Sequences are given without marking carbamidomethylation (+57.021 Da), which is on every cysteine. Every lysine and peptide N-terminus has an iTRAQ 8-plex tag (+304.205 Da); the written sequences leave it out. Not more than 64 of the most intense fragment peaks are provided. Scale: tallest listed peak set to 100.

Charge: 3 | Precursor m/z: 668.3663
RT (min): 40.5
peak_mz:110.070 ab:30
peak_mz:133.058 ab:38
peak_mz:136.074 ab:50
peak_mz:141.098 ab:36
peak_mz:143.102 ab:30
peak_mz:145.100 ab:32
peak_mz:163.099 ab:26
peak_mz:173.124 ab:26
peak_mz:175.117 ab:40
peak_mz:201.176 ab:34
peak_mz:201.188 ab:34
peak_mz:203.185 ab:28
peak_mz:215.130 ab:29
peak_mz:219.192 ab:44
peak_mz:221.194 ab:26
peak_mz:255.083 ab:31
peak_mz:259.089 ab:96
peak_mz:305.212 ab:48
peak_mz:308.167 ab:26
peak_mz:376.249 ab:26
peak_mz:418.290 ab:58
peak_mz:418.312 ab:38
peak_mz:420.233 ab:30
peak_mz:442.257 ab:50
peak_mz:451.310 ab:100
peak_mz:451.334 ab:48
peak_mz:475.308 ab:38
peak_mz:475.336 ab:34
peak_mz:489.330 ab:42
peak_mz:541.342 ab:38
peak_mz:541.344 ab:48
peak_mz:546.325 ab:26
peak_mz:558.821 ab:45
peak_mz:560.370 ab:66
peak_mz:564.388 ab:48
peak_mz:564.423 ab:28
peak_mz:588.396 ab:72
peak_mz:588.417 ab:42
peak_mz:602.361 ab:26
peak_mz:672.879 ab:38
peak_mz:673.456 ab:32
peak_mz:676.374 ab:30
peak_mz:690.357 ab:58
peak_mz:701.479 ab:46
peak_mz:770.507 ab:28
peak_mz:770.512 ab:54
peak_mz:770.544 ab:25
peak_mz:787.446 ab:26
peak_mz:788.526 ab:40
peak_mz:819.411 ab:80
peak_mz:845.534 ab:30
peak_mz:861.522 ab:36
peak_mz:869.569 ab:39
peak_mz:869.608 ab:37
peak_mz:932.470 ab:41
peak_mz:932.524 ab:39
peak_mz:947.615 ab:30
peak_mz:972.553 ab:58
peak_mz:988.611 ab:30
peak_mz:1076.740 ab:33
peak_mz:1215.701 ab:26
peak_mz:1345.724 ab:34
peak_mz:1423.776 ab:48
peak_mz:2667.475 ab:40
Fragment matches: 175.117 = y1 | 690.357 = y6 | 819.411 = y7 | 932.470 = y8 | 541.342 = b2 | 972.553 = b6 | 308.167 = y5-H2O++ | 110.070 = Imm-H | 305.212 = intact tag
Candidates:
  HVVFGQVLEGMDIVR 90%
Modified residues: only the fixed ones
Elemental formula: C83[13C]7H147N24[15N]O24S
Theoretical neutral mass: 2002.0977 Da
Error: -10.3 ppm
Measured neutral mass: 2002.077 Da
Stretches of unproven order: H1-V2, V3-Q6, G10-V14

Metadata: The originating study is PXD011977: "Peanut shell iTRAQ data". The sample was sourced from Arachis hypogaea. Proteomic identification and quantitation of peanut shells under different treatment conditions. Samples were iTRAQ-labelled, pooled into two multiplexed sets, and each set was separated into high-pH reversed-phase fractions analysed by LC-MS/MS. Conditions of this sample: run type: fraction series; material: shell; extract: high-pH reversed-phase peptide fraction; itraq channels: mixed treatment conditions. Proteins were subjected to digestion with trypsin. The peptides were measured on TripleTOF 5600.